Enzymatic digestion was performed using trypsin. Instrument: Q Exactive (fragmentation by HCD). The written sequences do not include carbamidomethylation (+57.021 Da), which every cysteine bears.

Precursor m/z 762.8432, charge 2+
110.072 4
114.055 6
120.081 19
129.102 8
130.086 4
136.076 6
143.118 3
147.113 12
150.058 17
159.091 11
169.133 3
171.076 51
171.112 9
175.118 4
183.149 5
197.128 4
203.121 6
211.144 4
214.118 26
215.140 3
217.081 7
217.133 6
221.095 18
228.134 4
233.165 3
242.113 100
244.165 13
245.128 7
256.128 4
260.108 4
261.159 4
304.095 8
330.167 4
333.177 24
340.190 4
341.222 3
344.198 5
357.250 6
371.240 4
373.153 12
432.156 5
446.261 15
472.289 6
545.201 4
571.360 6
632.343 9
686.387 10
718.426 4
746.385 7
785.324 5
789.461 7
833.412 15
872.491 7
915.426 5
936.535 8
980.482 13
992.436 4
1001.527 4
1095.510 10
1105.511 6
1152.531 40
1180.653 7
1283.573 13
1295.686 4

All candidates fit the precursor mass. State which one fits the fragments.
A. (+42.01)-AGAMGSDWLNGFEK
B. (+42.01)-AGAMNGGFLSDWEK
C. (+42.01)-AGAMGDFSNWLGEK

(+42.01)-AGAMGDFSNWLGEK, labeled C.

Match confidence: confident, 99%
Identified fragments:
b1: 114.055
immonium F: 120.081
y1-18: 129.102
y1-17: 130.086
internal LG-28: 143.118
y1: 147.113
immonium W: 159.091
b2: 171.076
internal LG: 171.112
a3: 214.118
b3: 242.113
internal GAM: 260.108
internal MGD: 304.095
y3: 333.177
b4: 373.153
y4: 446.261
b6: 545.201
y5: 632.343
y6: 746.385
y7: 833.412
y8: 980.482
y9: 1095.510
y10: 1152.531
y11: 1283.573